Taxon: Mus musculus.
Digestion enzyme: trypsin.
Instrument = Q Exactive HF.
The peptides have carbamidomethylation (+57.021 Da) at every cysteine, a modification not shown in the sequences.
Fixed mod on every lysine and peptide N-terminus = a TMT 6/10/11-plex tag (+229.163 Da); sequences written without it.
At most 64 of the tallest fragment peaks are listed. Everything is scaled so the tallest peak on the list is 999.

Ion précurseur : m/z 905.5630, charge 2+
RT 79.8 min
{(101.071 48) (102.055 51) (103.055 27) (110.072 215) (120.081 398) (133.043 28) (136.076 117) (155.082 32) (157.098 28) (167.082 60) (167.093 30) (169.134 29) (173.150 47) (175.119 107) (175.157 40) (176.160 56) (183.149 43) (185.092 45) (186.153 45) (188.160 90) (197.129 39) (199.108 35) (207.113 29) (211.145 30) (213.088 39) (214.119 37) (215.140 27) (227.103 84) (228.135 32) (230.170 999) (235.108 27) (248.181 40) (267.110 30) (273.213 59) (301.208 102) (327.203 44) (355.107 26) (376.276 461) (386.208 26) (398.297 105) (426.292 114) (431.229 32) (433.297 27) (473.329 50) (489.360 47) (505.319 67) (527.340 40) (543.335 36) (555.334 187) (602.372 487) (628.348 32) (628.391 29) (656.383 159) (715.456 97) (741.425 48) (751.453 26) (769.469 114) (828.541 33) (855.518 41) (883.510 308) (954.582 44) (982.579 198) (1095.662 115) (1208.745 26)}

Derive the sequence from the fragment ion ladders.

The precursor is at m/z 905.5630, its charge is 2+, and its neutral mass is 1809.111 Da.

The y-ion series, read from the C-terminus, with a start of 19.018 (water plus a proton):
y1 376.276: +357.258 = K(+229.16)
y2 505.319: +129.043 = E
y3 602.372: +97.053 = P
y4 715.456: +113.084 = L/I
y5 828.541: +113.085 = L/I
Between the last y ion and the whole peptide (MH+): 981.58 = a gap, not read here

From a start of one proton (1.007), the b ions read from the N-terminal end:
b2 426.292: +425.285 = possibly P + V, after taking off the terminal +229.16 (order not shown)
b3 555.334: +129.042 = E
b4 656.383: +101.049 = T
b5 769.469: +113.086 = L/I
b6 883.510: +114.041 = N
b7 982.579: +99.069 = V
b8 1095.662: +113.083 = L/I
b9 1208.745: +113.083 = L/I
From the last b ion to the whole peptide (MH+, less water): 583.36 = a gap, not read here

Together the steps give [425.285 Da]ETLNVLLPEK, with each open stretch written as its mass. I and L are not distinguished.

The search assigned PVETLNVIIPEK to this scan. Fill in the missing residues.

425.285: [TMT6plex]-PV, 425.284 by calculation
Its calculated mass is 1809.102 Da, and the precursor gives 1809.111.

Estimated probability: 99%
Peaks accounted for: 230.17 -> whole tag | 602.37 -> y3 | 376.28 -> y1 | 883.51 -> b6 | 982.58 -> b7 | 555.33 -> b3 | 656.38 -> b4 | 1095.66 -> b8 | 769.47 -> b5 | 426.29 -> b2 | 398.30 -> a2 | 715.46 -> y4 | 227.10 -> int(PE) | 505.32 -> y2 | 102.06 -> immonium E | 954.58 -> a7 | 327.20 -> int(LNV) | 183.15 -> int(IP-CO) | 855.52 -> a6 | 527.34 -> a3 | 197.13 -> int(TL-H2O) | 214.12 -> int(NV) | 199.11 -> int(PE-CO) | 828.54 -> y5 | 228.14 -> int(LN) | 211.15 -> int(IP) | 628.39 -> y9(2+) | 215.14 -> int(TL) | 751.45 -> b5-H2O | 1208.75 -> b9